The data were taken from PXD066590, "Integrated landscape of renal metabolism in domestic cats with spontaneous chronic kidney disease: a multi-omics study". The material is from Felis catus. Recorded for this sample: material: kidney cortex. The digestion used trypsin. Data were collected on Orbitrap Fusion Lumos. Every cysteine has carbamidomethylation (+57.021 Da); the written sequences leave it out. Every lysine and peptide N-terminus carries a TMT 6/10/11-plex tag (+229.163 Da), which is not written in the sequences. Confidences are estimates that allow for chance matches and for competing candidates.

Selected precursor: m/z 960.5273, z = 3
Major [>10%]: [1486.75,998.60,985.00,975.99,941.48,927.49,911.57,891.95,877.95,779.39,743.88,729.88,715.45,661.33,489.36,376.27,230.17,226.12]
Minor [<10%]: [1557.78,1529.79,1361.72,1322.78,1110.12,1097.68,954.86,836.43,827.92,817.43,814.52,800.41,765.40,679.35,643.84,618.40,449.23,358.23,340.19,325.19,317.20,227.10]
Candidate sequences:
1) SQTDRPPFQAEAPQVSPVPELK, probability 99%
Elemental formula: C123[13C]8H209N31[15N]2O39 | Precursor error: +0.2 ppm | Bonds covered: 16 of 21 | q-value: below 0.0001 | Source protein: Histidine-rich glycoprotein (HRG, A0ABI7ZG80) | Protein positions: 322-343 | Residues the ladder does not order: Q2-D4, P6-Q9
Assigned peaks: 376.27 (y1 +K), 489.36 (y2 +L), 618.40 (y3 +E), 715.45 (y4 +P), 358.23 (y4^2+), 814.52 (y5 +V), 911.57 (y6 +P), 998.60 (y7 +S), 1097.68 (y8 +V), 1322.78 (y10 +PQ), 1110.12 (y18^2+), 317.20 (b1 +S), 661.33 (b4 +QTD), 817.43 (b5 +R), 643.84 (b9^2+), 679.35 (b10^2+ +A), 1486.75 (b11 +E), 743.88 (b11^2+), 1557.78 (b12 +A), 779.39 (b12^2+), 827.92 (b13^2+ +P), 891.95 (b14^2+ +Q), 941.48 (b15^2+ +V), 985.00 (b16^2+ +S), 800.41 (b5-NH3), 449.23 (b6-NH3^2+), 975.99 (b16-H2O^2+), 1529.79 (a12), 954.86 (p-NH3^3+), 226.12 (int. PQ), 227.10 (int. PE), 325.19 (int. PQV), 340.19 (int. PEL), 230.17 (whole tag)